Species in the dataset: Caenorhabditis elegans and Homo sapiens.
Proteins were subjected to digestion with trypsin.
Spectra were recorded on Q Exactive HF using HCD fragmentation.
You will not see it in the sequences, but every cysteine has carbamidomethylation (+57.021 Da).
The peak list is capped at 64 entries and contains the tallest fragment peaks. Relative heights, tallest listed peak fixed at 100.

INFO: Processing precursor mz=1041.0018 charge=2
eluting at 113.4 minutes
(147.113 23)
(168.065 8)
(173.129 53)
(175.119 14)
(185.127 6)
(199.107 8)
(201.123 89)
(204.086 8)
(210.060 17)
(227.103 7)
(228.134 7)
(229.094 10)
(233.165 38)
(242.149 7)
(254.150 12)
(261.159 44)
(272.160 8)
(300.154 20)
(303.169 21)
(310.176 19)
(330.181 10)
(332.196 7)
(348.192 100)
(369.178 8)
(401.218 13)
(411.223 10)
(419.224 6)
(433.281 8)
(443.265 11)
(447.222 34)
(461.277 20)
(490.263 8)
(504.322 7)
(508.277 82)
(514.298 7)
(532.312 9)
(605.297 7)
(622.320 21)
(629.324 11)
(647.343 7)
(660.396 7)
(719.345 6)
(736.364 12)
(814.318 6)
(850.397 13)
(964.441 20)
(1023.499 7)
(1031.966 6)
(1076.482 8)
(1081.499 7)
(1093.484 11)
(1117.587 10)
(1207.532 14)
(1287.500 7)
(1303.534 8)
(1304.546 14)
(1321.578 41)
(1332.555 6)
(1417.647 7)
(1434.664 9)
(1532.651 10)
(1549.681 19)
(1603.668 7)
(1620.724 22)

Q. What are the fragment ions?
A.
- y1, 147.113
- y2, 310.176
- y3, 411.223
- y4, 508.277
- y5, 622.320
- y6, 736.364
- y7, 850.397
- y8, 964.441
- y9, 1093.484
- y10, 1207.532
- y11, 1321.578
- y12, 1434.664
- y13, 1549.681
- y14, 1620.724
- b2, 201.123
- b3, 348.192
- b4, 461.277
- b5, 532.312
- b6, 647.343
- y4-H2O, 490.263
- y5-NH3, 605.297
- y11-NH3, 1304.546
- y12-NH3, 1417.647
- y13-NH3, 1532.651
- b3-H2O, 330.181
- b4-H2O, 443.265
- b5-H2O, 514.298
- b6-H2O, 629.324
- a2, 173.129
- a4, 433.281
- int(LA), 185.127
- int(PT), 199.107
- int(IN), 228.134
- int(NN), 229.094
- int(IF-CO), 233.165
- int(IF), 261.159
- int(LAD), 300.154
- int(FLA), 332.196
- int(FLAD), 447.222

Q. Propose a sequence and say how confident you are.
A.
1) SIFLADINNENNNNPTYK | very high, 99%

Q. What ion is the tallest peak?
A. m/z 348.192: b3, the first 3 residues (SIF), charge 1+.